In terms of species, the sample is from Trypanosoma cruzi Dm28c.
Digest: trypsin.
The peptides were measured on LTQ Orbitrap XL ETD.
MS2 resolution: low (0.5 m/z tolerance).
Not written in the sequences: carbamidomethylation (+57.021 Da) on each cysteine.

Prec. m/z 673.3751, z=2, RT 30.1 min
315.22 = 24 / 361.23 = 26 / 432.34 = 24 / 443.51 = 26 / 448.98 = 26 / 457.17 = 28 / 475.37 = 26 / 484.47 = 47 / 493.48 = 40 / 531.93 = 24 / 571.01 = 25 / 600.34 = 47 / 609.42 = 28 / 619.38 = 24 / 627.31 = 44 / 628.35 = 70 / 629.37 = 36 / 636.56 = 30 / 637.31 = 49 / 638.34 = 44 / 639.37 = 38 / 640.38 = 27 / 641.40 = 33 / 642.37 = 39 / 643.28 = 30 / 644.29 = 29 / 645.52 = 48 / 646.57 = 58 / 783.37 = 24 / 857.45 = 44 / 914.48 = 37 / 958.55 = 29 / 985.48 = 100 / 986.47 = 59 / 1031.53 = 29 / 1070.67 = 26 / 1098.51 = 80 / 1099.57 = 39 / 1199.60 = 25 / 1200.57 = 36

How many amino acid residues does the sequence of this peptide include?
Peptide length = 13 residues.

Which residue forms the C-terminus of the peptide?
Lysine [K].

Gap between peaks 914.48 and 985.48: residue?
The separation is 71.00, consistent with alanine (A) at residue mass 71.04.

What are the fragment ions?
361.23,y3 +LTK
432.34,y4 +A
646.57,y6 +TL
1031.53,y10
315.22,b3 +TGR
914.48,b9
985.48,b10 +A
493.48,b10++
1098.51,b11 +L
1199.60,b12 +T
600.34,b12++
783.37,b8-H2O
986.47,b10 iso1
1099.57,b11 iso1

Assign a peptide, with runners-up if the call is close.
1) TGRPNSSTLALTK [99%]

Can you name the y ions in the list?
y3, y4, y6 and y10.

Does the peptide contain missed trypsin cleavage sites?
None present.

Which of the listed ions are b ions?
b3, b9, b10, b11 and b12.